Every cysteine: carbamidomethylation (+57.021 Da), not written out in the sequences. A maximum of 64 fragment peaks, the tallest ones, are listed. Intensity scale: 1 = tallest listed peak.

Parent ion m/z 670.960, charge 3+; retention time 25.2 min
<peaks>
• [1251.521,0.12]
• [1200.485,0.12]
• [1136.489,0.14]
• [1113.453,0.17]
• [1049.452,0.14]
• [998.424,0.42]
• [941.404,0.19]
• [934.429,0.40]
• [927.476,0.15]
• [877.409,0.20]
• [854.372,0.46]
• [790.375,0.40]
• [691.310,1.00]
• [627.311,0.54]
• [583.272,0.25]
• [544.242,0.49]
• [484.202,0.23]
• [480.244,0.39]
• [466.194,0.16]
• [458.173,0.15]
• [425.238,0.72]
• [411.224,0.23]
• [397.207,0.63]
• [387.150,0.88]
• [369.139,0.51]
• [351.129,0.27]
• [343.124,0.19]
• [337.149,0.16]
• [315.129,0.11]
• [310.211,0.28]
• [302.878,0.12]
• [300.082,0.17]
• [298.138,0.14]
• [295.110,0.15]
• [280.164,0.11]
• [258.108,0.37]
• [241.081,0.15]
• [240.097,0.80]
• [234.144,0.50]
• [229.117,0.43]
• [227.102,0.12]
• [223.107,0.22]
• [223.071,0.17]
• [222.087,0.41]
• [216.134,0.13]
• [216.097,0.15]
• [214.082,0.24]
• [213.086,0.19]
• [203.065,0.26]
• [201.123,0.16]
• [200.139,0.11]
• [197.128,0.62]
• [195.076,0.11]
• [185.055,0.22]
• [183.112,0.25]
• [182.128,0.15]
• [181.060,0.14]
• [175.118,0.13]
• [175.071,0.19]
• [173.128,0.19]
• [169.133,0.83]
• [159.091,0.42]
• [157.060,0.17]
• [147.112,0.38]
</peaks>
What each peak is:
- 147.11: y1
- 234.14: y2
- 397.21: y3
- 544.24: y4
- 691.31: y5
- 854.37: y6
- 941.40: y7
- 998.42: y8
- 1113.45: y9
- 1200.49: y10
- 157.06: b1
- 258.11: b2
- 387.15: b3
- 484.20: b4
- 583.27: b5
- 216.13: y2-H2O
- 480.24: y4-CH4SO
- 627.31: y5-CH4SO
- 337.15: y5-H2O 2+
- 790.38: y6-CH4SO
- 877.41: y7-CH4SO
- 934.43: y8-CH4SO
- 1049.45: y9-CH4SO
- 1136.49: y10-CH4SO
- 1251.52: y11-CH4SO
- 240.10: b2-H2O
- 241.08: b2-NH3
- 369.14: b3-H2O
- 466.19: b4-H2O
- 169.13: PV-CO internal
- 175.07: DS-CO internal
- 185.06: DS-H2O internal
- 197.13: PV internal
- 201.12: LD-CO internal
- 203.07: DS internal
- 227.10: EP internal
- 229.12: LD internal
- 295.11: FM[+15.9949] internal
- 310.21: PVL internal
- 425.24: PVLD internal
- 458.17: YFM[+15.9949] internal
Proposed sequence: [+42.0106]-NTEPVLDSDGSYFM[+15.9949]YSK (90%)
PTMs: acetylation on the N-terminus and oxidation on M14; Chemical formula: C88H127N19O33S; Measured neutral mass: 2009.858 Da; Stretches of unproven order: L6-D7

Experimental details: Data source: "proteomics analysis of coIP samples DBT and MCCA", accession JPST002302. The sample was sourced from Mus musculus. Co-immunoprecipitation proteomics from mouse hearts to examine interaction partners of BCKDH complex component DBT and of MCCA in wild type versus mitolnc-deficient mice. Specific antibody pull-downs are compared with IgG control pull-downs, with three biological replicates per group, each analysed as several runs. Sample conditions: genotype: wild type; treatment: anti-MCCA antibody pull-down. The peptides result from digestion with trypsin. Fragmentation: HCD; instrument: Q Exactive.